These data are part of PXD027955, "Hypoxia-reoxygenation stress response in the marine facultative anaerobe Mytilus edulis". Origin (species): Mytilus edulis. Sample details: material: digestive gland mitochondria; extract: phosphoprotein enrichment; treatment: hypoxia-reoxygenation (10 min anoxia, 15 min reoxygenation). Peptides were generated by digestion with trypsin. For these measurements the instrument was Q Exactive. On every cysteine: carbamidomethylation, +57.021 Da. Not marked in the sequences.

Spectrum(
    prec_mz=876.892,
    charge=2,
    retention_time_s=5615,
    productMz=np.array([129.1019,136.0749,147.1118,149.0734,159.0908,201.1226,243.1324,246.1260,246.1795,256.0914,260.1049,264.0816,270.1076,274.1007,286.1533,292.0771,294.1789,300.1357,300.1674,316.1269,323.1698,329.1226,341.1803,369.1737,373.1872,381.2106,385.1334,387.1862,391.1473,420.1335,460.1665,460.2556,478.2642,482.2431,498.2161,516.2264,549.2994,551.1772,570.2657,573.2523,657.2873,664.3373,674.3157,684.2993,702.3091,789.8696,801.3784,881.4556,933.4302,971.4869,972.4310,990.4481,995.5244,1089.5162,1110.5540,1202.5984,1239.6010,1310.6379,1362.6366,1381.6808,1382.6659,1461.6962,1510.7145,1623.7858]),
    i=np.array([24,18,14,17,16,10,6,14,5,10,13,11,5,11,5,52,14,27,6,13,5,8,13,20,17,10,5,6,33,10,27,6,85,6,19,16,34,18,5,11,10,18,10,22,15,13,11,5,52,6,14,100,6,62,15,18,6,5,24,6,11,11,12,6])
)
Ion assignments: 147.1118 = y1 +K; 294.1789 = y2 +F; 381.2106 = y3 +S; 478.2642 = y4 +P; 549.2994 = y5 +A; 664.3373 = y6 +D; 933.4302 = y9 +PGD; 990.4481 = y10 +G; 1089.5162 = y11 +V; 1202.5984 = y12 +I; 1362.6366 = y13 +C; 1461.6962 = y14 +V; 292.0771 = b2 +MC; 391.1473 = b3 +V; 551.1772 = b4 +C; 129.1019 = y1-H2O; 460.2556 = y4-H2O; 972.4310 = y10-H2O; 264.0816 = a2; 260.1049 = internal CV; 270.1076 = internal PGD; 373.1872 = internal VCI; 385.1334 = internal PGDD; 420.1335 = internal CVC
Best hit: MCVCIVGPGDDAPSFK, secure, 99%
PTMs: only the fixed ones
Explained intensity: 59%
Cleavages seen: 12 of 15
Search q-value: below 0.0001
Precursor neutral mass: 1751.769 Da
Residues whose order the peaks leave open: M1-C2, P8-D10